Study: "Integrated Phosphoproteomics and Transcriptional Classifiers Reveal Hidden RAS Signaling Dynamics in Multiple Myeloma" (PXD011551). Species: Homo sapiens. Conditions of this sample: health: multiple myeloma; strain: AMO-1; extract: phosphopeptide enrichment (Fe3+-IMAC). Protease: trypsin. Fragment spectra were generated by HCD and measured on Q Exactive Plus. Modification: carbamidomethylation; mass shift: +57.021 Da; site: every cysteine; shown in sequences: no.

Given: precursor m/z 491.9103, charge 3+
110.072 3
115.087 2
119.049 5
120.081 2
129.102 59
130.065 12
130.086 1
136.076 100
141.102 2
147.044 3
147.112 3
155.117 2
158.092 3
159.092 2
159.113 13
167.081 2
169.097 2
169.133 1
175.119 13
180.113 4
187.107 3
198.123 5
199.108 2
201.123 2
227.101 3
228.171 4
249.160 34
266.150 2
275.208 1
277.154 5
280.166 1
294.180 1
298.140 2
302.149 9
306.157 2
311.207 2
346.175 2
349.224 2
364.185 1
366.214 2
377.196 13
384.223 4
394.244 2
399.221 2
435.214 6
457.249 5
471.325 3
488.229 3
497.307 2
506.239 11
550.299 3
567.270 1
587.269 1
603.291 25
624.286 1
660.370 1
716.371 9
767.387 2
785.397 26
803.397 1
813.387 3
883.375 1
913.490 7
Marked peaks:
175.12  y1 +R
306.16  y2 +M
377.20  y3 +A
506.24  y4 +E
603.29  y5 +P
302.15  y5++
716.37  y6 +L
883.38  y7 +S(+79.97)
277.15  b2 +YL
364.19  b3 +S
158.09  y1-NH3
488.23  y4-H2O
785.40  y7-H3PO4
913.49  y8-H3PO4
457.25  y8-H3PO4++
550.30  y10-H3PO4++
346.18  b3-H2O
660.37  b6-H3PO4
249.16  a2
159.11  int(SV-CO)
169.10  int(SV-H2O)
187.11  int(SV)
199.11  int(PE-CO)
201.12  int(LS)
227.10  int(PE)
228.17  int(VK)
298.14  int(PEA)
136.08  immonium Y
Sequence: YLSVKS(+79.97)LPEAMR
Reliability: 99%
Mods: phosphorylation on S6
Molecular formula: C62H105N16O21PS
Calculated monoisotopic mass: 1472.7099 Da
Precursor error: -0.5 ppm
Matched intensity: 67%
Cleavages seen: 9 of 11
Source protein: Microtubule organization protein AKNA (AKNA, Q7Z591)
Residues: 765-776
Stretches of unproven order: Y1-L2, V4-K5